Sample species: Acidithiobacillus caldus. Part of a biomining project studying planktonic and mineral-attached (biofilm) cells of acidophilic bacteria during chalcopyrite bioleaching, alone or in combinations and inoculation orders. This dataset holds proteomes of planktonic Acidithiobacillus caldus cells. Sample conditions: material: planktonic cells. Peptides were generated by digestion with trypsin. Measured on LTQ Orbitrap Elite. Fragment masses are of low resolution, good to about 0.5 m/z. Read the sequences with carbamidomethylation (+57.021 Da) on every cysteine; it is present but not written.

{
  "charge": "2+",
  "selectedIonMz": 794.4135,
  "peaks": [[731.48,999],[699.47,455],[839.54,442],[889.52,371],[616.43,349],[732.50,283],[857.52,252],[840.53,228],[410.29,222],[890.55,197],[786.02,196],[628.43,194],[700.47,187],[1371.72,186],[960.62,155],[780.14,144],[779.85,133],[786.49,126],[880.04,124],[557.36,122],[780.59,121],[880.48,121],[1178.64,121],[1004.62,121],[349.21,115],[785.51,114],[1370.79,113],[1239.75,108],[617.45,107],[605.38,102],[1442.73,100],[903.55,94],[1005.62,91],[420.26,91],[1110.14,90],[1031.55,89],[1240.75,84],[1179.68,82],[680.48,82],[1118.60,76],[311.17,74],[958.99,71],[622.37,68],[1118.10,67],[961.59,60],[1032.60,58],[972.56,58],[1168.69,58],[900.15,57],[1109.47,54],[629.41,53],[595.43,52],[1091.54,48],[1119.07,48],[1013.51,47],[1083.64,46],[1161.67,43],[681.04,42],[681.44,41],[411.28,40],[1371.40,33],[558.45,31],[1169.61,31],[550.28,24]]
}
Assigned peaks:
311.17: b3
349.21: y3
410.29: b4
411.28: b4 isotope
420.26: y4
557.36: b5
558.45: b5 isotope
616.43: y6
617.45: y6 isotope
628.43: b6
629.41: b6 isotope
699.47: b7
700.47: b7 isotope
731.48: y7
732.50: y7 isotope
786.49: b8
839.54: b9-H2O
840.53: b9-H2O isotope
857.52: b9
889.52: y9
890.55: y9 isotope
960.62: y10
961.59: y10 isotope
972.56: b10
1013.51: y11-H2O
1031.55: y11
1032.60: y11 isotope
1161.67: y12-NH3
1168.69: b12
1169.61: b12 isotope
1178.64: y12
1179.68: y12 isotope
1239.75: b13
1240.75: b13 isotope
1370.79: b14
Peptide call: (+43.01)-GPLVFAASADPVAMAK (prob. 0.90)
Molecular formula: C71H114N18O21S
Theoretical neutral mass: 1586.8127 Da
Error: -0.1 ppm
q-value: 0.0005